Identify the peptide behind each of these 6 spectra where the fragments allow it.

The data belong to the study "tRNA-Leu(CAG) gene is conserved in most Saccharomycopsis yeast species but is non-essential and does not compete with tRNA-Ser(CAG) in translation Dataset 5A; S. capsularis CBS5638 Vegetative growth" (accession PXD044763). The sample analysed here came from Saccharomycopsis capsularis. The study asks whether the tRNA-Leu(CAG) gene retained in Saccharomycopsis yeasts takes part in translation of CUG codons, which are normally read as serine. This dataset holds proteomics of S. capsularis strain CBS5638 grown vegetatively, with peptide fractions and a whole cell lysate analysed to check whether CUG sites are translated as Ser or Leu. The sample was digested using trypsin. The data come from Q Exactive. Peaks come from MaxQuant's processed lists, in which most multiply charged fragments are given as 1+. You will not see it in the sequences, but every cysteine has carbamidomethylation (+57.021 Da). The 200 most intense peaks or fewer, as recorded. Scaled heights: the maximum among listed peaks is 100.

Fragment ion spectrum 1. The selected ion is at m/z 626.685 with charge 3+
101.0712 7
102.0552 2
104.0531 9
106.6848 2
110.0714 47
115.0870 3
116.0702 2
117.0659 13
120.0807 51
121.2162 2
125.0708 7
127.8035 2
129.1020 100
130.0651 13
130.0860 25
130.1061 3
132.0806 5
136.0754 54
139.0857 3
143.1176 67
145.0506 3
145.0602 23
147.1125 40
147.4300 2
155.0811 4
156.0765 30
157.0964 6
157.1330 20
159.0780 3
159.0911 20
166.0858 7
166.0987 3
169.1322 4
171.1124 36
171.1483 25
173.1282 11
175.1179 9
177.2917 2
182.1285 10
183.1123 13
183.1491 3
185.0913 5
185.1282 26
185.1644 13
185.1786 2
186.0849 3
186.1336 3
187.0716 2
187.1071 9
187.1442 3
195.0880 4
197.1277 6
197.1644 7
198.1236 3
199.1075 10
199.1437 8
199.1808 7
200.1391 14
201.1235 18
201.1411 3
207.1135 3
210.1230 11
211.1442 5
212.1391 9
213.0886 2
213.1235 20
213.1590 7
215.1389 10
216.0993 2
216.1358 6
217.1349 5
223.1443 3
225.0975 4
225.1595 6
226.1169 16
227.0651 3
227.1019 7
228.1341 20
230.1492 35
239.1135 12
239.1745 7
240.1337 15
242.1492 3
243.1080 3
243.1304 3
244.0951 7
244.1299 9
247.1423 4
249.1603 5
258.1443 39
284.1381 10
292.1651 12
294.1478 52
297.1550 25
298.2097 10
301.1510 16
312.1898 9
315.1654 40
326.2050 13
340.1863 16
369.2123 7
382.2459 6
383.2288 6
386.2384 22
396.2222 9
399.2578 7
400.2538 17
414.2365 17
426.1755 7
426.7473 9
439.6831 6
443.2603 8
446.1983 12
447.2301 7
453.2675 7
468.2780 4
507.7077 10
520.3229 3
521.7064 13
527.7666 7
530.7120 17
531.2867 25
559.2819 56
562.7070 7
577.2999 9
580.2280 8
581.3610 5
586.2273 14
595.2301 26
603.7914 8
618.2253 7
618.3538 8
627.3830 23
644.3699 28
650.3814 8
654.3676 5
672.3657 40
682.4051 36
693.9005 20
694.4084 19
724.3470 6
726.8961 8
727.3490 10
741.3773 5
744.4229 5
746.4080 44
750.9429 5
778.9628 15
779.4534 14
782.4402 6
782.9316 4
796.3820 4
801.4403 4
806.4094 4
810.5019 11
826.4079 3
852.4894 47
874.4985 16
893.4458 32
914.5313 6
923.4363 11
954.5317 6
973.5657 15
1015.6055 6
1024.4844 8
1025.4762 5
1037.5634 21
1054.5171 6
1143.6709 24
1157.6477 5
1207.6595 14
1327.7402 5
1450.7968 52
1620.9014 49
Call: no reliable match

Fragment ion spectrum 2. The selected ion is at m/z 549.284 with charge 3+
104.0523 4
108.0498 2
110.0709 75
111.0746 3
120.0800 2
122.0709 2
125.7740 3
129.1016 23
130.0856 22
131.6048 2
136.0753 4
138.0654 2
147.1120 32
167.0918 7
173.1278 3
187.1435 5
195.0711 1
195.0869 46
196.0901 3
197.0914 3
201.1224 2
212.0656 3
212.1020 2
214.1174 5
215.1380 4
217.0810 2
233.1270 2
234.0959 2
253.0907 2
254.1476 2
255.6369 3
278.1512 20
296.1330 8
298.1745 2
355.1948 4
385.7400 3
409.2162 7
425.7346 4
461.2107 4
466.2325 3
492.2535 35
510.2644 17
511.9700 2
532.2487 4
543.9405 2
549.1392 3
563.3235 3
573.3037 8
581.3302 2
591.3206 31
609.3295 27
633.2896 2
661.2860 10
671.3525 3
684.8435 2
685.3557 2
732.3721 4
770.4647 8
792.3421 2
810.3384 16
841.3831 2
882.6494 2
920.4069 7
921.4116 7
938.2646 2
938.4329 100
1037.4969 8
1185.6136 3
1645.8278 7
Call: HGTLTVVPYRD[+14.0157]DMK
Conf.: 35%
Alternative assignments: HGTLTVVPYRDD[+14.0157]MK (30%); HGTLTVVPYR[+14.0157]DDMK (25%)
What each peak is under the best match: 104.0523 Imm-M | 110.0709 Imm-H | 111.0746 Imm-H 13C | 129.1016 y1-18 | 130.0856 y1-17 | 136.0753 Imm-Y | 147.1120 y1 | 167.0918 a2 | 173.1278 internal-TV-28 | 187.1435 internal-TL-28 | 195.0869 b2 | 196.0901 b2 13C | 197.0914 y3^2 | 201.1224 internal-TV | 215.1380 internal-TL | 255.6369 b5^2 | 278.1512 y2 | 296.1330 b3 | 409.2162 b4 | 461.2107 y7-17^2 | 492.2535 b5-18 | 510.2644 b5 | 591.3206 b6-18 | 609.3295 b6 | 661.2860 y5-17 | 684.8435 b12^2 | 841.3831 y6 | 921.4116 y7-17 | 938.4329 y7 | 1037.4969 y8 | 1645.8278 precursor

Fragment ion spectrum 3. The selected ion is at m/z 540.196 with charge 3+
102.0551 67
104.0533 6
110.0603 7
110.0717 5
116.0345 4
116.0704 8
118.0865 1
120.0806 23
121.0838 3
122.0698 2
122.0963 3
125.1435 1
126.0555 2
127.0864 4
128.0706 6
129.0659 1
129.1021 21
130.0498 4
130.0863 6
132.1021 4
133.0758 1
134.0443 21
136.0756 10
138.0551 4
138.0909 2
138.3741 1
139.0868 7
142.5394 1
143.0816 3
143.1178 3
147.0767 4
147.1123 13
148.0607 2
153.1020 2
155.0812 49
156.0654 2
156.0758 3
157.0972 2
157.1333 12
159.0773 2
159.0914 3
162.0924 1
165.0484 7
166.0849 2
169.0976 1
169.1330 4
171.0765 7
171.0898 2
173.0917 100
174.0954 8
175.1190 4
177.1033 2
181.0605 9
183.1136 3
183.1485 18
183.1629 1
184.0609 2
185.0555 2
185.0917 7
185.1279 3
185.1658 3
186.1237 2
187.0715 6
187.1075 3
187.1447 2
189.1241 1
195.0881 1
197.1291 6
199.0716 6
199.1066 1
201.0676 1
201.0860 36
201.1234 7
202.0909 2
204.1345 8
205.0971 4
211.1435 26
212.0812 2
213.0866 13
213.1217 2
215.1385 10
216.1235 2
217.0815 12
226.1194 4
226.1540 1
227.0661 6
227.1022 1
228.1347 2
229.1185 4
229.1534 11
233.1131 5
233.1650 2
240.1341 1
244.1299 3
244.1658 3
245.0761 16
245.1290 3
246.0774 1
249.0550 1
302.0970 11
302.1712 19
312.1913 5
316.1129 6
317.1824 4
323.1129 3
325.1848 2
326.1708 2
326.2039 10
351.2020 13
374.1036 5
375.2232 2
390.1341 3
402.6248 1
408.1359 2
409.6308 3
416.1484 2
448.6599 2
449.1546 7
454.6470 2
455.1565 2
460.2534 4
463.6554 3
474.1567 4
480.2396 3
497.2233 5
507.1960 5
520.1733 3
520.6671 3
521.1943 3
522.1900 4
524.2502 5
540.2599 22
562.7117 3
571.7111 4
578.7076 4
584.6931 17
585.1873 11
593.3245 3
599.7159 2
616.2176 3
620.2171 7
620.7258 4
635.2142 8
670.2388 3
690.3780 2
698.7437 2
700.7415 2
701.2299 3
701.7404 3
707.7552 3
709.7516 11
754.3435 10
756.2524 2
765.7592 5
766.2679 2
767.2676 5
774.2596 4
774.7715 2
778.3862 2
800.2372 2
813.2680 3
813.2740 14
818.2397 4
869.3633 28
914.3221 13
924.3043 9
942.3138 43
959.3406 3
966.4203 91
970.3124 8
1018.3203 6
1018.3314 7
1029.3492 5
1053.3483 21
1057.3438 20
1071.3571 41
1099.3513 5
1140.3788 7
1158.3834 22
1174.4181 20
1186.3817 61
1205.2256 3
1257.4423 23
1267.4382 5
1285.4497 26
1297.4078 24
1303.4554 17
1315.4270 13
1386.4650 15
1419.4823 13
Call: AEDEGVAESAMEEVD with a calcium ion in place of two protons (+37.947 Da); the site is not settled
Conf.: 40%
What each peak is: 102.0551 Imm-E | 104.0533 Imm-M | 116.0345 y1-18 | 134.0443 y1 | 173.0917 a2 | 174.0954 a2 13C | 201.0860 b2 | 202.0909 b2 13C | 228.1347 internal-GVA | 233.1131 y2 | 302.0970 internal-DEG | 316.1129 b3 | 800.2372 y7-18 | 1018.3314 y9 | 1174.4181 y11 | 1285.4497 y12-18 | 1303.4554 y12 | 1386.4650 b13

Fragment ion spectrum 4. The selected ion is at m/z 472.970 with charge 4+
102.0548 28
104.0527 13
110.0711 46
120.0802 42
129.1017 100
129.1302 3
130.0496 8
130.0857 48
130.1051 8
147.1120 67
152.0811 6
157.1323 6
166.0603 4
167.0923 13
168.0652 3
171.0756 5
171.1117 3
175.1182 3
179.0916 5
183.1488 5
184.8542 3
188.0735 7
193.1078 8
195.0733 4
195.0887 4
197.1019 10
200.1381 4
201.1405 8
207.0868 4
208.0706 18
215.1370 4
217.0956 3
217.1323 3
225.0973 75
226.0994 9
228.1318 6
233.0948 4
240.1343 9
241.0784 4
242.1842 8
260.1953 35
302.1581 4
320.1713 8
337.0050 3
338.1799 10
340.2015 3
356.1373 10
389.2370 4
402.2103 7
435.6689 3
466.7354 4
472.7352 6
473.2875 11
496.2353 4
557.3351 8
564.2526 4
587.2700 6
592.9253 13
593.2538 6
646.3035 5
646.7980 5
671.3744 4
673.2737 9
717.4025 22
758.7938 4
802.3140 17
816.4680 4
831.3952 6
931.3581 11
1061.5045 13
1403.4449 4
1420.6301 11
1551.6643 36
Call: no confident match

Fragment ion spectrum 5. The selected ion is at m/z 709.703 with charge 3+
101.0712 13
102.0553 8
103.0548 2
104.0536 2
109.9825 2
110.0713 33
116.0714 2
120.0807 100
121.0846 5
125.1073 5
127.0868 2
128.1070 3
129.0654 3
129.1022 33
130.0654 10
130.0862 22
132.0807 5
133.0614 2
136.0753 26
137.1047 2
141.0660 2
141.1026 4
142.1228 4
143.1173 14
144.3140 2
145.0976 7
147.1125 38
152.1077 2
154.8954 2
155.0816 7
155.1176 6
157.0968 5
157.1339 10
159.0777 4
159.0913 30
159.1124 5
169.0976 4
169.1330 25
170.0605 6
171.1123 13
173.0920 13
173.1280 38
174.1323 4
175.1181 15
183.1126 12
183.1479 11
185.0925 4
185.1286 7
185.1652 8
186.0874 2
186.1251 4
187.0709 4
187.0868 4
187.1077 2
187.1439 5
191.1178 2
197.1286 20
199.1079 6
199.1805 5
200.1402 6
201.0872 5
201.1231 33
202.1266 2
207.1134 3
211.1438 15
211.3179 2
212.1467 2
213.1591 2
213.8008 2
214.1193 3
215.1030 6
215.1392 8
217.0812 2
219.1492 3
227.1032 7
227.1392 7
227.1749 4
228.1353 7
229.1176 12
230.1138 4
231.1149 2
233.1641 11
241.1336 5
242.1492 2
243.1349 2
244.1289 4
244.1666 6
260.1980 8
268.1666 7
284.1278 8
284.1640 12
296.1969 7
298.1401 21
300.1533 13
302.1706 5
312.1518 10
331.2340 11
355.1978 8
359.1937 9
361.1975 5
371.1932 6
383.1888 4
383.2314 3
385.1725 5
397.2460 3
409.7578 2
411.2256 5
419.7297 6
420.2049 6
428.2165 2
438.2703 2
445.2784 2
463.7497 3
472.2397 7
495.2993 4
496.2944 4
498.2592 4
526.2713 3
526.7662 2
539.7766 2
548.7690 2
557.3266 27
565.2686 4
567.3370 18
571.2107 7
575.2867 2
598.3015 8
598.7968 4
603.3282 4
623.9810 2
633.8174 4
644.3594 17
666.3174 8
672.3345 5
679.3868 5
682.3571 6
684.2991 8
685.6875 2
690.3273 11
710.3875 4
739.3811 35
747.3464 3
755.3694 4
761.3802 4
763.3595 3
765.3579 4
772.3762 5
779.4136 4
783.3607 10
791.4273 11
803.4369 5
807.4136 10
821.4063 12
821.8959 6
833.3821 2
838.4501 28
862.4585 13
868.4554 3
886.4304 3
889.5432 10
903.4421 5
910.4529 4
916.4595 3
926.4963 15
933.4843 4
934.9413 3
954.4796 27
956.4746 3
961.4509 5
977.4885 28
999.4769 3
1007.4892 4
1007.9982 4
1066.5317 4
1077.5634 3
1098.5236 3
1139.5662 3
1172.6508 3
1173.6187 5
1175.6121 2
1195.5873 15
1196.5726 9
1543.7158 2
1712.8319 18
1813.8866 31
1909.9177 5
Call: unidentified

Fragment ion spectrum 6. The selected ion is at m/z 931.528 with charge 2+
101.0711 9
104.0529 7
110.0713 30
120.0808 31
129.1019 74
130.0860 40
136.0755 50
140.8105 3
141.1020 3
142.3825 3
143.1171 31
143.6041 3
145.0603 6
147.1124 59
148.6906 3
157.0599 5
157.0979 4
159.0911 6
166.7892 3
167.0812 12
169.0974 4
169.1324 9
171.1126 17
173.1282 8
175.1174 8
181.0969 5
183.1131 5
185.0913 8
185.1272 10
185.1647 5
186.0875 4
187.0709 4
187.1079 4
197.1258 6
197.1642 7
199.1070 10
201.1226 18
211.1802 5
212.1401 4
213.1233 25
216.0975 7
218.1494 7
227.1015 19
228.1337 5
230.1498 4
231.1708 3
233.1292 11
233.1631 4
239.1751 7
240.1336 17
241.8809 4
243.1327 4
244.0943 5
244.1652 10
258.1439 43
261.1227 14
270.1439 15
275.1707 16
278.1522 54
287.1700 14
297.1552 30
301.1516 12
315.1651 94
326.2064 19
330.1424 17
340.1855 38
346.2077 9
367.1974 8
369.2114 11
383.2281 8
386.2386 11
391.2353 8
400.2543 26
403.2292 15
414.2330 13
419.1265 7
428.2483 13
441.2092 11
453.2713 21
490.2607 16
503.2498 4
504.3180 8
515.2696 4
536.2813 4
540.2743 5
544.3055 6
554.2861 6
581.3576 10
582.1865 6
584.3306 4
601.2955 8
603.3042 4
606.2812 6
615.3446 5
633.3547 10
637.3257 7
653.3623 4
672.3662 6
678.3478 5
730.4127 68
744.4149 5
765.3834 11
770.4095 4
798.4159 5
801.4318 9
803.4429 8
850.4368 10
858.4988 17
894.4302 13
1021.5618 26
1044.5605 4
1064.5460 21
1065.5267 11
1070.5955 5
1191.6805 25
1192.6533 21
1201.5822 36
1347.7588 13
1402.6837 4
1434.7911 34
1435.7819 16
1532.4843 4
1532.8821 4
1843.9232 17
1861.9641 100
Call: none found